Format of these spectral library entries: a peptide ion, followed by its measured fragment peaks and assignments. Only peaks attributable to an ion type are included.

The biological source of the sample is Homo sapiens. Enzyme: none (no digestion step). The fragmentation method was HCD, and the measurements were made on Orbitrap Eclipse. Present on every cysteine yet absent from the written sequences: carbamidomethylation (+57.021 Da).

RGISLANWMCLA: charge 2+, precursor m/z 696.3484
133.0412=25 "Imm-C(cam)"
159.0897=40 "Imm-W"
203.1363=21 "y2+"
363.1651=20 "y3+"
515.2665=17 "b9++"
527.3306=14 "b5+"
598.3645=30 "b6+"
712.4144=100 "b7+"
870.4947=42 "a8+"
898.4865=80 "b8+"
1001.5313=40 "a9+"
1029.5275=69 "b9+"
1161.5560=29 "a10+"
1189.5569=60 "b10+"
Confidence: 99%